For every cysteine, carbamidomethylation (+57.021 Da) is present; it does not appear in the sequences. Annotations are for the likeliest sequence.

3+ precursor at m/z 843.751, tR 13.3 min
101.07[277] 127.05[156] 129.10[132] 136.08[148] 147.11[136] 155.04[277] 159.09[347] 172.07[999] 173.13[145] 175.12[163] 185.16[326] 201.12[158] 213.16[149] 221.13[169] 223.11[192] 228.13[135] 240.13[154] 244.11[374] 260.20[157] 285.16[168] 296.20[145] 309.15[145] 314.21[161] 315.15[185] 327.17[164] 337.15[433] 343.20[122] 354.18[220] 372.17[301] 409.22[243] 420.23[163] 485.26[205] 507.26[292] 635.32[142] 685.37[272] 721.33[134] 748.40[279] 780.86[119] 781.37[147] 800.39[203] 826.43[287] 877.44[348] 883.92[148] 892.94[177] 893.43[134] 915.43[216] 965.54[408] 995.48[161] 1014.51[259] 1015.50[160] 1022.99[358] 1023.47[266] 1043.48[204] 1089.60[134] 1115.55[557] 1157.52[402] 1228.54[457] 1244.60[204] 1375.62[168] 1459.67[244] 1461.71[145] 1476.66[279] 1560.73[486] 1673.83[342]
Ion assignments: y1 147.11, y2 260.20, y3 420.23, y4 507.26, y5 635.32, y6 748.40, y7 877.44, y8 1014.51, y9 1115.55, y10 1244.60, y12 1459.67, y13 1560.73, y13²⁺ 780.86, y14 1673.83, y17²⁺ 1022.99, b2 172.07, b3 285.16, y1-H2O 129.10, y5-H2O²⁺ 309.15, y12-H2O²⁺ 721.33, y15-NH3²⁺ 892.94, b2-NH3 155.04, b4-H2O 354.18, internal-LS-CO 173.13, internal-LS 201.12, internal-NL 228.13, internal-GW 244.11, internal-LSL-H2O 296.20, internal-LSL 314.21, internal-WQ 315.15, internal-QLT 343.20, internal-GWQ 372.17, imm(Q) 101.07, imm(W) 159.09
Proposed peptide: GNLSLGWQLTSQETHELQSCLK (99%)
Formula: C108H173N31O37S
Explained intensity: 57%
Residues whose order the peaks leave open: G1-N2, S4-L5, G6-Q8, S11-Q12

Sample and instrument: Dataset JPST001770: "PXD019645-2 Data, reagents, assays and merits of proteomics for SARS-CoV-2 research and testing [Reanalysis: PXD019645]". Enzyme: trypsin. The data come from Orbitrap Fusion Lumos.